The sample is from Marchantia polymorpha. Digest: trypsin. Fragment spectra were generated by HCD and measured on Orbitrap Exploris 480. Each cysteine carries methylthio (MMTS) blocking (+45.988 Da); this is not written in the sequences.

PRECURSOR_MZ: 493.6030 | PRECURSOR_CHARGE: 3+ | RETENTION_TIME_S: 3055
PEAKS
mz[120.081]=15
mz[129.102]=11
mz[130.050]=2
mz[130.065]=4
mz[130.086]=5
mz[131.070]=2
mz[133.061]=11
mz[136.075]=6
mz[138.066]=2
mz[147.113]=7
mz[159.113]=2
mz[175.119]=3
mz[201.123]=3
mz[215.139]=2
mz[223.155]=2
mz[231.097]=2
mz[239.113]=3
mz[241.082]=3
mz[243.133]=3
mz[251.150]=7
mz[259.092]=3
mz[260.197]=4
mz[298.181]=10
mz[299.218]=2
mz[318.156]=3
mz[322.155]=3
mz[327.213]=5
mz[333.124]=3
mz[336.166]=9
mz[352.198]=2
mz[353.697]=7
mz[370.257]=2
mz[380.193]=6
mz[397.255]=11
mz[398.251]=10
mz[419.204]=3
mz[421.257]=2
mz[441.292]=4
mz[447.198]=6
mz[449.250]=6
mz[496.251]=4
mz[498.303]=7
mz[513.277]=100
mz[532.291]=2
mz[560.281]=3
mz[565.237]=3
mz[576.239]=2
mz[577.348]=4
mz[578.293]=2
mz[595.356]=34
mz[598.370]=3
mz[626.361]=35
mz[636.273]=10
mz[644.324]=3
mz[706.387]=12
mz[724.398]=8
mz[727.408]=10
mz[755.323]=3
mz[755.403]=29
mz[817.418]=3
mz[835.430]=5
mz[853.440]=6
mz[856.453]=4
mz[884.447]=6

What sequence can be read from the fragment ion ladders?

The precursor's neutral mass is 1477.787 Da, given m/z 493.6030 and charge 3+.

y ions read from the C-terminal end; the starting point is water plus a proton (19.018):
y1 147.113: +128.095 = K
y2 260.197: +113.084 = L/I
y3 397.255: +137.058 = H
y4 498.303: +101.048 = T
y5 595.356: +97.053 = P
y6 724.398: +129.042 = E
y7 853.440: +129.042 = E
From: last y ion; to: whole peptide (MH+); difference: 625.35 = a stretch of undetermined residues

Starting from a proton (1.007), the b series reads from the N-terminus:
b 327.213: +326.206 = a stretch of undetermined residues
b 398.251: +71.038 = A
b 513.277: +115.026 = D
b 626.361: +113.084 = L/I
b 755.403: +129.042 = E
b 884.447: +129.044 = E

These steps get as far as <326.206>ADLEEPTHLK, leaving the gaps open. L is written for L/I.

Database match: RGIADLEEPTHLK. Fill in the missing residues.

RGI weighs 326.207, for the gap of 326.206.
Its calculated mass is 1477.789 Da, and the precursor gives 1477.787.

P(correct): 0.99
Fragment annotation:
129.102,y(1)-H2O
130.086,y(1)-NH3
147.113,y(1)
215.139,LE-CO internal
223.155,HL-CO internal
231.097,EE-CO internal
239.113,TH internal
241.082,EE-H2O internal
243.133,LE internal
251.150,HL internal
259.092,EE internal
260.197,y(2)
298.181,y(5)++
299.218,a(3)
318.156,PTH-H2O internal
327.213,b(3)
336.166,PTH internal
352.198,THL internal
353.697,y(6)-H2O++
370.257,a(4)
397.255,y(3)
398.251,b(4)
449.250,PTHL internal
496.251,b(5)-NH3
498.303,y(4)
513.277,b(5)
577.348,y(5)-H2O
595.356,y(5)
598.370,a(6)
626.361,b(6)
706.387,y(6)-H2O
724.398,y(6)
727.408,a(7)
755.403,b(7)
835.430,y(7)-H2O
853.440,y(7)
856.453,a(8)
884.447,b(8)